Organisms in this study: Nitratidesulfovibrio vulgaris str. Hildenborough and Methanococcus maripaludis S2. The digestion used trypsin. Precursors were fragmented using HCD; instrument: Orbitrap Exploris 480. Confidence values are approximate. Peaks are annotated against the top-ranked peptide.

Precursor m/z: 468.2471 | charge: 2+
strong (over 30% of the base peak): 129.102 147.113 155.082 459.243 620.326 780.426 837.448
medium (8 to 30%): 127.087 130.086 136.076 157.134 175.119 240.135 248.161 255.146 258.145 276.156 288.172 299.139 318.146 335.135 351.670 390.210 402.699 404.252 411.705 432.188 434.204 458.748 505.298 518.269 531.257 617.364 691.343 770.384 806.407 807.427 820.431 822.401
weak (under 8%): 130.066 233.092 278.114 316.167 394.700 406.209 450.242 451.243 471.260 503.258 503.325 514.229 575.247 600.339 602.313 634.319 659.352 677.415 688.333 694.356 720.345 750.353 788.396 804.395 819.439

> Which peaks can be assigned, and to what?
- 147.11: y1 +K
- 248.16: y2 +T
- 505.30: y4 +KE
- 620.33: y5 +D
- 822.40: y6 +W[Oxidation]
- 411.71: y6 2+
- 316.17: b2 +LW[Oxidation]
- 688.33: b5 +DKE
- 129.10: y1-H2O
- 130.09: y1-NH3
- 602.31: y5-H2O
- 804.40: y6-H2O
- 402.70: y6-H2O 2+
- 288.17: a2
- 459.24: precursor-H2O 2+
- 575.25: W[Oxidation]DKE internal

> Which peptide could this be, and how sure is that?
LW[Oxidation]DKETK (confidence 90%)

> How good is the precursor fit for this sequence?
Referenced to the computed m/z of 468.2453, the error is +3.9 ppm.

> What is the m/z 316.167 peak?
You are looking at b2 at m/z 316.167, which corresponds to the first 2 residues (LW), charge 1+.

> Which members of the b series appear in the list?
b2 and b5.

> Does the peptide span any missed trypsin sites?
1 left uncut: after K4.